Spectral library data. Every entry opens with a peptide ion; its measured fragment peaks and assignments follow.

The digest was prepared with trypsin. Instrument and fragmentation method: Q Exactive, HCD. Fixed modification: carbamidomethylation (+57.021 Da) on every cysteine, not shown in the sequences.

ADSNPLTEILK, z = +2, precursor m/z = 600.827
110.072	114	?
120.081	138	?
129.103	95	y1-H2O
130.087	86	y1-NH3
136.076	155	?
141.066	225	?
147.113	182	y1
157.061	70	?
159.077	172	a2
159.092	98	?
169.134	121	?
173.129	47	?
175.119	129	?
183.150	137	internal-PL-CO
185.165	54	?
187.072	379	b2
197.129	96	?
199.146	87	?
199.180	164	internal-IL-CO
201.124	55	?
202.083	127	internal-SN
211.144	142	internal-PL
227.175	48	internal-IL
256.093	96	b3-H2O
260.197	103	y2
274.068	86	?
274.104	70	b3
274.188	137	?
310.213	82	?
325.115	125	?
343.126	56	?
344.182	46	internal-LTE
370.137	94	b4-H2O
373.282	54	y3
407.258	273	y7++
441.236	121	internal-PLTE
447.254	69	?
502.328	75	y4
518.267	50	?
543.798	51	?
554.321	154	internal-PLTEI
603.373	188	y5
647.311	59	?
667.402	53	internal-PLTEIL
696.336	60	?
705.343	56	?
706.338	58	?
716.457	112	y6
742.461	95	?
776.377	96	?
777.376	107	?
778.362	62	?
813.509	999	y7
855.543	46	?
889.462	116	?
890.466	194	?
901.574	88	?
927.557	78	y8
973.547	76	?
988.523	55	?
989.534	123	?
1014.589	120	y9
1086.584	60	?
1140.577	51	?
Confidence in the match: almost certain, 99%

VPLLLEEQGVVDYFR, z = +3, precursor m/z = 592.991
101.072	95	imm(Q)
102.055	97	imm(E)
120.081	89	imm(F)
129.066	61	?
129.103	109	internal-GV-CO
130.050	24	?
136.076	83	imm(Y)
143.118	34	?
157.097	27	internal-GV
158.092	31	y1-NH3
169.134	34	a2
171.149	33	?
175.119	135	y1
183.149	36	internal-PL-CO
187.108	39	internal-VD-CO
187.145	29	?
197.129	53	b2
211.145	74	internal-PL
215.103	55	internal-VD
227.175	27	internal-LL
240.097	44	internal-EQ-H2O
241.081	41	?
243.134	27	internal-LE
258.110	21	internal-EQ
305.161	64	y2-NH3
310.213	57	b3
322.187	72	y2
324.229	135	internal-PLL
350.177	36	y5++
395.303	49	a4
397.738	25	?
409.318	23	?
423.297	124	b4
437.313	99	internal-PLLL
468.224	36	y3-NH3
483.247	41	y8-H2O++
485.252	494	y3
490.278	43	?
508.387	41	a5
536.382	136	b5
566.356	100	internal-PLLLE
583.250	27	y4-NH3
600.279	655	y4
665.425	188	b6
682.320	24	y5-NH3
695.399	60	internal-PLLLEE
699.347	999	y5
776.457	22	b7-H2O
793.486	21	?
794.468	141	b7
798.416	101	y6
811.494	86	?
823.457	33	?
855.437	311	y7
880.477	54	?
922.527	44	b8
951.556	30	a9
961.533	25	b9-H2O
962.526	60	b9-NH3
966.473	29	y8-NH3
979.546	224	b9
983.503	25	y8
1061.591	22	b10-NH3
1078.620	25	b10
Confidence in the match: highly likely, 95%

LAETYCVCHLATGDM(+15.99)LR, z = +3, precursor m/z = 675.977
101.072	159	?
102.056	124	imm(E)
110.072	430	imm(H)
120.081	227	?
133.043	158	imm(C(cam))
133.061	119	?
136.076	401	imm(Y)
147.113	123	?
157.098	196	?
157.134	926	a2
167.082	207	?
173.129	127	?
175.119	182	y1
185.092	420	?
185.129	794	b2
185.166	113	?
201.124	122	?
213.087	222	?
230.114	999	internal-ATG
249.161	113	?
250.120	141	?
266.149	178	?
278.114	121	?
314.173	128	b3
390.146	157	?
435.240	127	y3
562.260	371	?
563.272	160	?
595.277	174	y10++
607.288	111	y5
644.335	146	y6-CH4SO
658.332	148	?
692.825	180	y12-CH4SO++
708.331	207	y6
715.375	184	y7-CH4SO
724.828	356	y12++
774.353	110	?
779.369	396	y7
806.360	339	y13++
815.348	122	?
824.886	195	y14-CH4SO++
828.459	147	y8-CH4SO
839.296	121	?
856.881	432	y14++
876.528	338	?
877.529	456	?
889.403	237	y15-CH4SO++
892.460	224	y8
912.396	189	y15-H2O++
921.404	474	y15++
924.921	206	y16-CH4SO++
956.925	229	y16++
962.429	113	?
965.501	166	?
975.591	133	?
976.593	167	?
988.491	110	?
1029.510	160	y9
1068.413	205	?
1094.453	124	?
1122.451	262	?
1125.546	139	y10-CH4SO
1189.527	206	?
1254.499	201	?
Confidence in the match: almost certain, 99%

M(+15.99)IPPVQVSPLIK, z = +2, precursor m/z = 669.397
101.072	56	imm(Q)
104.054	43	imm(M)
110.072	52	?
120.081	250	?
129.102	118	y1-H2O
130.087	57	y1-NH3
136.076	313	?
147.113	151	y1
159.091	40	?
169.134	171	?
170.060	93	?
173.129	44	?
175.119	91	?
187.088	43	?
197.129	64	b2-CH4SO
199.181	59	?
201.124	73	?
211.145	47	?
215.140	55	?
217.137	55	?
233.132	547	a2
233.165	217	?
237.124	42	?
247.112	56	?
249.161	47	?
260.197	50	y2
261.127	81	b2
261.160	220	?
294.182	67	b3-CH4SO
310.213	88	?
324.229	51	internal-PLI
360.154	44	?
395.302	46	?
398.722	35	?
423.298	80	?
490.812	84	y9++
521.309	37	internal-PPVQV
539.338	999	y10++
557.368	43	y5
608.343	68	internal-PPVQVS
612.351	35	?
644.408	39	?
645.411	45	?
696.441	55	?
734.348	36	?
760.443	69	?
761.456	43	?
783.481	54	?
784.493	71	y7
818.480	131	?
874.462	40	?
875.467	118	?
912.513	49	?
931.568	90	?
975.525	50	?
976.515	172	?
977.517	230	?
980.620	78	y9
983.472	47	?
1075.586	62	?
1076.589	138	?
1077.669	425	y10
1087.552	40	?
1092.527	43	?
Confidence in the match: almost certain, 99%